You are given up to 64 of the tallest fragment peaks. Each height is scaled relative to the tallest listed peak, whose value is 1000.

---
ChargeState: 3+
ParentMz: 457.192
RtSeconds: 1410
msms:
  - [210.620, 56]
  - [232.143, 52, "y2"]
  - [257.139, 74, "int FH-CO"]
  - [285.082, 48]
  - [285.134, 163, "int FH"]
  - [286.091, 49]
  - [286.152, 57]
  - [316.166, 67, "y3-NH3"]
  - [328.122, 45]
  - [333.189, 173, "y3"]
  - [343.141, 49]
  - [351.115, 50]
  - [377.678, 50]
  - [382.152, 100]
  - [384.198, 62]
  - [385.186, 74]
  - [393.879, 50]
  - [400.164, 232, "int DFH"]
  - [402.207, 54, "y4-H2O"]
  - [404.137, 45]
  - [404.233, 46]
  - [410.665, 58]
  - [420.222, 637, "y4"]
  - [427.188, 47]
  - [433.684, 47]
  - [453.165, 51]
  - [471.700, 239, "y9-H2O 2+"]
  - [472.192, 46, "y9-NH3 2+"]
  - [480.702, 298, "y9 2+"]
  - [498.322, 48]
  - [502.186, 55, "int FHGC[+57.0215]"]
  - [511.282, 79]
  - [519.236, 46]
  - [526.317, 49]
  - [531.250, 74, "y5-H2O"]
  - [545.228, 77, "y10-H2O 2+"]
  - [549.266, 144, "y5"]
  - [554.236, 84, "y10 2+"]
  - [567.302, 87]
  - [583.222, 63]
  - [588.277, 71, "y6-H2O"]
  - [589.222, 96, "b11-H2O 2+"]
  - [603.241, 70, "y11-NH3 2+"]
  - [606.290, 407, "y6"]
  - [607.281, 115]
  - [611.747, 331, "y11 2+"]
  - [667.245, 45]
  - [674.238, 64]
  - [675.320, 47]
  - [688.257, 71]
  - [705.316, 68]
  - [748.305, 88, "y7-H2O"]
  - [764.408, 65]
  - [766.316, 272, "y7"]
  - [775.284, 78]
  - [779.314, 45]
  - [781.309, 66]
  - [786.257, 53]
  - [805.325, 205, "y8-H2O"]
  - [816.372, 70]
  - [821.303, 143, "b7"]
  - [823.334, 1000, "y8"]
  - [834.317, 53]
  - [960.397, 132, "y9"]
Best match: FDFHGC[+57.0215]GESTGR (confidence 0.99)
Theoretical neutral mass: 1368.5517 Da
Cleavages seen: 10 of 11
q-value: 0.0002
Stretches of unproven order: G11-R12

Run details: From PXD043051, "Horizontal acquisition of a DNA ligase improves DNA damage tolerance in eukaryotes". Species: Adineta vaga. Proteolysis: trypsin. Measured on timsTOF Pro.